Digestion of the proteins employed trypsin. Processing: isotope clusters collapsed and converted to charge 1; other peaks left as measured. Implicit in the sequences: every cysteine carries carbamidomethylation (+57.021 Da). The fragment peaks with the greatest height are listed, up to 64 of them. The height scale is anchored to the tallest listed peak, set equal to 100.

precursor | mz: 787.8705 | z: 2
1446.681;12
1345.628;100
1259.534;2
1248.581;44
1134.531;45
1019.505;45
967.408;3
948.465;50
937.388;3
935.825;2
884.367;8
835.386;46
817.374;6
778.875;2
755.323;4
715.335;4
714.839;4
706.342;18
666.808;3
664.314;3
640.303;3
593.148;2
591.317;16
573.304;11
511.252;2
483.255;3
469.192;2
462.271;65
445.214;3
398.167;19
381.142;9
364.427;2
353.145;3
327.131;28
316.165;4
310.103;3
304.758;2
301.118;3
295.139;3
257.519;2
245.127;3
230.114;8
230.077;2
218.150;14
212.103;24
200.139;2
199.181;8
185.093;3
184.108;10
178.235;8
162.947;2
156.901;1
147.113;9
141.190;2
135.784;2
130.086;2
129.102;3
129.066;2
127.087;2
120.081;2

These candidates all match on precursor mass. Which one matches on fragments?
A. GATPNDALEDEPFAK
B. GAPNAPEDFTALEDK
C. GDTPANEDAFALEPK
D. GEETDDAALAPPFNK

A fits best. Matches among the b and y ions: 14 for A, 3 for B, 2 for C and 1 for D.

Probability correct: 99%
What each peak is: 120.081: imm F; 129.066: b2; 129.102: y1-H2O; 130.086: y1-NH3; 147.113: y1; 200.139: y2-H2O; 212.103: b3-H2O; 218.150: y2; 230.077: int. ND; 230.114: b3; 245.127: int. PF; 316.165: int. PFA; 327.131: int. PND; 398.167: int. PNDA; 462.271: y4; 511.252: int. PNDAL; 573.304: y5-H2O; 591.317: y5; 664.314: y12-H2O 2+; 706.342: y6; 714.839: y13-H2O 2+; 715.335: y13-NH3 2+; 817.374: y7-H2O; 835.386: y7; 948.465: y8; 967.408: b10-NH3; 1019.505: y9; 1134.531: y10; 1248.581: y11; 1345.628: y12; 1446.681: y13